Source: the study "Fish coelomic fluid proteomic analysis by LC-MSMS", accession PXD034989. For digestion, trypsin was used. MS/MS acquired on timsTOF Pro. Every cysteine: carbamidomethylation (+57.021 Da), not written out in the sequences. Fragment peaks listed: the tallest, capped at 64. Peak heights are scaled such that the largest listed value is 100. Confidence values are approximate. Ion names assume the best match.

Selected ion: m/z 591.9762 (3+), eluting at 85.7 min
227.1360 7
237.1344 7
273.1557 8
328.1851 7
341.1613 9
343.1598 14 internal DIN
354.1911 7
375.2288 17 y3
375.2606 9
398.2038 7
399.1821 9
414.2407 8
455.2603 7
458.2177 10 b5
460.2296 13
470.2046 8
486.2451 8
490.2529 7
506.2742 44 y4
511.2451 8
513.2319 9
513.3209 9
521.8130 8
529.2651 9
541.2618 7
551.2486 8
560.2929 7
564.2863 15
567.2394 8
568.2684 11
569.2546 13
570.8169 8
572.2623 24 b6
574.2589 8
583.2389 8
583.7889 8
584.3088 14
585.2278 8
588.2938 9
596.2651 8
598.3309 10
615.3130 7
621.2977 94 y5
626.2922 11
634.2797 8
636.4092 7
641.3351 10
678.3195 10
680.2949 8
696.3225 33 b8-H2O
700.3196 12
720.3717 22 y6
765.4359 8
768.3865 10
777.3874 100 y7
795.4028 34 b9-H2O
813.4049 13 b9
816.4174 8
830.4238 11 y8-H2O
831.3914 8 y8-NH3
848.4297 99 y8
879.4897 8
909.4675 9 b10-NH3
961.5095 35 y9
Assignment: GATDINAAVLAGVDMISR
Match confidence: near certain
Error: -1.3 ppm | Backbone bonds with an ion: 9 of 17 | Precursor neutral mass: 1772.907 Da